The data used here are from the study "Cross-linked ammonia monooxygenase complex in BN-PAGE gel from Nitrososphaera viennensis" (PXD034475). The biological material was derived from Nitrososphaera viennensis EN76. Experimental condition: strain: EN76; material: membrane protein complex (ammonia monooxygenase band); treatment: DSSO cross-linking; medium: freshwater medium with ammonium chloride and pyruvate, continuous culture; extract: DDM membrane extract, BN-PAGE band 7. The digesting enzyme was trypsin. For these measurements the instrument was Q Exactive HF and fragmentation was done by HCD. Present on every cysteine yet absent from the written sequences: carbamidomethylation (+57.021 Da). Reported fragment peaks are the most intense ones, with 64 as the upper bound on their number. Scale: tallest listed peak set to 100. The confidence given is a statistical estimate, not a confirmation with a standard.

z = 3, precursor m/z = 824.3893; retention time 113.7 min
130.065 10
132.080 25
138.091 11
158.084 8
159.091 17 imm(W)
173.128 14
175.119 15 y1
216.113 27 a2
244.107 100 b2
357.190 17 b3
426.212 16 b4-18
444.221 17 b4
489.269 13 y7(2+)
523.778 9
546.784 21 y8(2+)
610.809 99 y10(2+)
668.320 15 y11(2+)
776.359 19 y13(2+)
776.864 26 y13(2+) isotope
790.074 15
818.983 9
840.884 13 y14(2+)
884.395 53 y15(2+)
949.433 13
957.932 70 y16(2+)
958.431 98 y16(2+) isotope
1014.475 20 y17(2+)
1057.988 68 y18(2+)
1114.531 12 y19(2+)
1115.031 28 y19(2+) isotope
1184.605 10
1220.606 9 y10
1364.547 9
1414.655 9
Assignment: GWLSLFSESEN[Deamidated]AGN[Deamidated]RWEFLAR
Confidence in the match: 0.99
Mods: deamidation on N11 and deamidation on N14; Elemental formula: C112H159N29O35; Precursor mass error: -3.7 ppm; Intensity explained: 84%; Bonds covered: 12 of 20; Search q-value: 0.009; From protein: Ammonia monooxygenase subunit B (amoB, A0A060HVN7); Protein positions: 76-96; Observed mass: 2470.146 Da